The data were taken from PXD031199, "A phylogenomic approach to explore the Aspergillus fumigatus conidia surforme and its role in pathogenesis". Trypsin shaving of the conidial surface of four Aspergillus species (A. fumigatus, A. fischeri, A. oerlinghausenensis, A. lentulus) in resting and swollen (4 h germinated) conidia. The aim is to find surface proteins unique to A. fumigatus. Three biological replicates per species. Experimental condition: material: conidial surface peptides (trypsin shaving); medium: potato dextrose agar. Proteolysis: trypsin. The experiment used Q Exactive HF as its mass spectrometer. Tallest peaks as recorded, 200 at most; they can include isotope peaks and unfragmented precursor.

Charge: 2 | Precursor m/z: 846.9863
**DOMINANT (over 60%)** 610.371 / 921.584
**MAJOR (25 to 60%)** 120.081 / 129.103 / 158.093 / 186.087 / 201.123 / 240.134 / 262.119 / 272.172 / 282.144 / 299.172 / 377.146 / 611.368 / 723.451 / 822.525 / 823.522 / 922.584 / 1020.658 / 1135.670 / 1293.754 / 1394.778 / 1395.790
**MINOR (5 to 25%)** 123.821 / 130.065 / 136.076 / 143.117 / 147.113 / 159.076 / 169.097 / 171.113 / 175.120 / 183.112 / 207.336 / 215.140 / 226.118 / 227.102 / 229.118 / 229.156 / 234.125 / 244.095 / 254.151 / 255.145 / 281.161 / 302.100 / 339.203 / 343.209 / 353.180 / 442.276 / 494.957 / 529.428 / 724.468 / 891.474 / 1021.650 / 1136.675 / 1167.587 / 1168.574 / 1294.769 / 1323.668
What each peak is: GI-CO internal at 143.117, a2 at 158.093, TG internal at 159.076, PA internal at 169.097, GI internal at 171.113, y1 at 175.120, b2 at 186.087, LT internal at 215.140, PAG internal at 226.118, y2-NH3 at 255.145, y2 at 272.172, b3-H2O at 281.161, b3-NH3 at 282.144, b3 at 299.172, IPAG internal at 339.203, y4 at 442.276, y6 at 610.371, y7 at 723.451, y8 at 822.525, y8 isotope at 823.522, y9 at 921.584, y9 isotope at 922.584, y10 at 1020.658, y11 at 1135.670, y11 isotope at 1136.675, y13 at 1293.754, y14 at 1394.778, y14 isotope at 1395.790
Rank 1: NALTGTDVVVIPAGIPR
Estimated confidence: near certain, 99%
Not ruled out: none close
Modifications: none; Molecular formula: C75H129N21O23; Calculated monoisotopic mass: 1691.9570 Da; Mass error: +0.6 ppm; Order not shown by the fragments: N1-A2, G5-T6, P12-A13, G14-I15